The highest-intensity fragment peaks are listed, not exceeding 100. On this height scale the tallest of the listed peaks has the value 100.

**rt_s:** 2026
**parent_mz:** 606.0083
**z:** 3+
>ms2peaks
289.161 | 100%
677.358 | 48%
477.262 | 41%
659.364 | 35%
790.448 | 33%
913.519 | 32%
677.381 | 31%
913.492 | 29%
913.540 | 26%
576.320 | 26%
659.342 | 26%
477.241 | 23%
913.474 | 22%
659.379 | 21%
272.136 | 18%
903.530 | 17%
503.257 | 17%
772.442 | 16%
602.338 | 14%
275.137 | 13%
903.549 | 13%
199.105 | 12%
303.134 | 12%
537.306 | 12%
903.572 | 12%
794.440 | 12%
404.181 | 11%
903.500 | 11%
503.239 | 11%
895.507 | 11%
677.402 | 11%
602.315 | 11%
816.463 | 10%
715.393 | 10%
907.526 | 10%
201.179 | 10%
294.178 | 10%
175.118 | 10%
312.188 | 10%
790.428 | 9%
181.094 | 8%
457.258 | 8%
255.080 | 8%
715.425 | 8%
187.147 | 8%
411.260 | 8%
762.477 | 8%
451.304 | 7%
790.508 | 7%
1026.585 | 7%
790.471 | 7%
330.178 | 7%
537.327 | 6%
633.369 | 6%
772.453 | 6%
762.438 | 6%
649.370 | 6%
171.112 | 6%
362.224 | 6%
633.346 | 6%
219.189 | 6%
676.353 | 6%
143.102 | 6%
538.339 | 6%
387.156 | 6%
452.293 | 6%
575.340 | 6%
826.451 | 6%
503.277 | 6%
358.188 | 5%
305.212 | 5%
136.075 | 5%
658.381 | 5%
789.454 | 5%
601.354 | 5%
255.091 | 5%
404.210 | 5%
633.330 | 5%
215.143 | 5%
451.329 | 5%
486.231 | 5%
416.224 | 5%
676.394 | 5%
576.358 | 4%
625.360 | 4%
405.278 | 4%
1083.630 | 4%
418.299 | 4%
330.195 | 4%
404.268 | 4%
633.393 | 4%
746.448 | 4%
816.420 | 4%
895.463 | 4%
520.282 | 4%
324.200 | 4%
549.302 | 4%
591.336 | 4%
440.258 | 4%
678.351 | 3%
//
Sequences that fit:
* [iTRAQ8plex]-GDVTILPTLVVN[Deamidated]NR, almost certain, 99%
Modified residues: an iTRAQ 8-plex tag on the N-terminus and deamidation on N12 | Chemical formula: C73[13C]7H138N21[15N]O25 | Monoisotopic mass: 1815.0409 Da | Matched intensity: 37% | Precursor neutral mass: 1815.003 Da
Ion assignments:
y(1) 175.118
y(2)-NH3 272.136
y(2) 289.161
tag ion 305.212
y(3)-NH3 387.156
y(3) 404.181
internal-PTLV 411.260
y(8)^2 457.258
b(2) 477.262
y(4)-NH3 486.231
y(4) 503.257
b(3) 576.320
y(5) 602.315
b(4)-H2O 659.364
b(4) 677.381
b(5)-H2O 772.453
b(5) 790.471
y(7) 816.463
y(8)-H2O 895.507
b(6) 903.549
y(8) 913.519
y(9) 1026.585
b(8)-H2O 1083.630

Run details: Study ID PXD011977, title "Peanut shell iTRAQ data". The sample under study is from Arachis hypogaea. Conditions of this sample: run type: fraction series; material: shell; extract: high-pH reversed-phase peptide fraction; itraq channels: mixed treatment conditions. Digestion protease: trypsin. Data were collected on TripleTOF 5600.